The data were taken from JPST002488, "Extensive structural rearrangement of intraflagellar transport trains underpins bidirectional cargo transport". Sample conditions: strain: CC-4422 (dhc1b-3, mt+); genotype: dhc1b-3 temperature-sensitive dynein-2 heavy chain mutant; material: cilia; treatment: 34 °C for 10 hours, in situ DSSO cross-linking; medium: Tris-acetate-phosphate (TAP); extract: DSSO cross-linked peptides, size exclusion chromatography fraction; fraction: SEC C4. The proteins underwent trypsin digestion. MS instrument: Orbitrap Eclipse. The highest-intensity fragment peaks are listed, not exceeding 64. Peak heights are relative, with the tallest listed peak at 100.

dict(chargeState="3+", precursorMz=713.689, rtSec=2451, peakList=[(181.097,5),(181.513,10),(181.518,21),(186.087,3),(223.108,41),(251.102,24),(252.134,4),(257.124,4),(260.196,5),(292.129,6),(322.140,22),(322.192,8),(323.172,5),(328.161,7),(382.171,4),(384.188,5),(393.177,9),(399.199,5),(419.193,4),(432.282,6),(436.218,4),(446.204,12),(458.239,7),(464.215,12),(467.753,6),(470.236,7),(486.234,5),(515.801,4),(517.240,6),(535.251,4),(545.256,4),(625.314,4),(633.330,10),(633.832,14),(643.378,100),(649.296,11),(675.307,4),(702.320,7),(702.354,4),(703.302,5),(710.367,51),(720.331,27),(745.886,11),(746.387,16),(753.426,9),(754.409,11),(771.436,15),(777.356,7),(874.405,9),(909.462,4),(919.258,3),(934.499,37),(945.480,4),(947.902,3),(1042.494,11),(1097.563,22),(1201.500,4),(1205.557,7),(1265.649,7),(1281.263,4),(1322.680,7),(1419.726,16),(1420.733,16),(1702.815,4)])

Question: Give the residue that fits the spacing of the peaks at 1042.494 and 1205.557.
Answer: Spacing 163.063 -> tyrosine (Y), residue mass 163.063.

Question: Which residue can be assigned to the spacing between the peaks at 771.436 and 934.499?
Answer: Between the peaks lies a gap of 163.063, matching tyrosine (Y), for which the residue mass is 163.063.

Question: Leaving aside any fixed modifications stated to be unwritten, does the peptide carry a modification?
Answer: No modification to report.

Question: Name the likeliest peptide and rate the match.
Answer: {"SYAAAANAPGPAYYQPNTALK": "very high, 99%"}

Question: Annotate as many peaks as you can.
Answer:
- y(6), 643.378
- y(13) 2+, 710.367
- a(2), 223.108
- y(8), 934.499
- b(8), 720.331
- b(2), 251.102
- y(9), 1097.563
- b(3), 322.140
- y(13) iso1, 1420.733
- y(14) 2+ iso1, 746.387
- y(13), 1419.726
- y(7), 771.436
- y(11) 2+ iso1, 633.832
- b(5)-H2O, 446.204
- b(5), 464.215
- b(12), 1042.494
- y(7)-NH3, 754.409
- b(7), 649.296
- y(14) 2+, 745.886
- y(11) 2+, 633.330
- b(10), 874.405
- b(4), 393.177
- y(7)-H2O, 753.426
- y(6) 2+, 322.192
- int AAAN, 328.161
- y(11), 1265.649
- y(12), 1322.680
- b(8)-H2O, 702.320
- b(13), 1205.557
- y(8) 2+, 467.753
- b(6)-H2O, 517.240
- y(4), 432.282
- int YQ, 292.129
- int PGPAY, 486.234
- int PNTA, 384.188
- int APGP, 323.172
- b(8)-NH3, 703.302
- y(2), 260.196
- b(6), 535.251
- y(18) 2+, 909.462
- a(5), 436.218
- int AAN, 257.124
- int PGP, 252.134
- int AN, 186.087

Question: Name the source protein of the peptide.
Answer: Uncharacterized protein (CHLRE_12g486700v5, A0A2K3D2E6), residues 355 to 375.

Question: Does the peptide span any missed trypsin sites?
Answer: None were missed.

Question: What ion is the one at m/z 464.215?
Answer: What appears at m/z 464.215 is b(5), namely the first 5 residues (SYAAA), charge 1+.